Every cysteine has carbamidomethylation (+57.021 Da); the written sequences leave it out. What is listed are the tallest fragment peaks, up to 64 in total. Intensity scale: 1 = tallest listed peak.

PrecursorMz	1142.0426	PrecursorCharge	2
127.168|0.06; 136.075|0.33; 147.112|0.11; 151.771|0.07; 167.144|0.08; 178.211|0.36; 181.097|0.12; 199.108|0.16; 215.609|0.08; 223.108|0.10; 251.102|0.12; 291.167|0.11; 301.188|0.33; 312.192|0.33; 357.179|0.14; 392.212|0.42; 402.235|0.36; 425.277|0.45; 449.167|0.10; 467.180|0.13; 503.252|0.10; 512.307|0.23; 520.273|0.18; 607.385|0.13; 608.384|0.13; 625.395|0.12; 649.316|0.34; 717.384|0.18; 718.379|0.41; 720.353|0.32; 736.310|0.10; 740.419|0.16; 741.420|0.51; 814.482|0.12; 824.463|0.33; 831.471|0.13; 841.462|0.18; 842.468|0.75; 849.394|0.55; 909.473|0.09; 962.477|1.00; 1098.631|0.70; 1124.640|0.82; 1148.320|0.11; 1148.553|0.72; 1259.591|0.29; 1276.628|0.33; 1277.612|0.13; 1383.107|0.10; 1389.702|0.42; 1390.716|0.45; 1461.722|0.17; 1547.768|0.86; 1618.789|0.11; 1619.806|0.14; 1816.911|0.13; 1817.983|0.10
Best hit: YSTDPTASALQWLEAEQTSGK [99%]
PTMs: none; Molecular formula: C99H151N25O37; Precursor mass error: +0.2 ppm; Bond coverage: 15 of 20; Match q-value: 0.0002; Precursor neutral mass: 2282.071 Da; Order not shown by the fragments: Y1-S2, T3-D4, P5-T6, S8-A9, S19-G20
Fragment ions: 962.48 (y9), 1547.77 (y14), 1148.55 (y10), 849.39 (y8), 1390.72 (y12 isotope), 392.21 (y4), 1389.70 (y12), 649.32 (y6), 136.08 (immonium Y), 1276.63 (y11), 720.35 (y7), 1259.59 (y11-17), 520.27 (y5), 199.11 (internal PT), 1619.81 (y15 isotope), 357.18 (internal PTAS), 467.18 (b4), 1816.91 (y17), 181.10 (internal PT-18), 251.10 (b2), 1618.79 (y15), 291.17 (y3), 147.11 (y1), 503.25 (y5-17), 449.17 (b4-18), 736.31 (b7), 223.11 (a2)

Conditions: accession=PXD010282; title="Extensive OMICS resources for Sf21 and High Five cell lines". The study covers Spodoptera frugiperda and Trichoplusia ni. Recorded for this sample: strain: High Five; material: cells; extract: tryptic peptides, high pH reversed-phase prefractionated; method: MaxQuant Andromeda peak list, HCD FTMS. Proteins were subjected to digestion with trypsin. Multiply charged fragments may be listed at their singly charged m/z, since the data were charge-deconvoluted.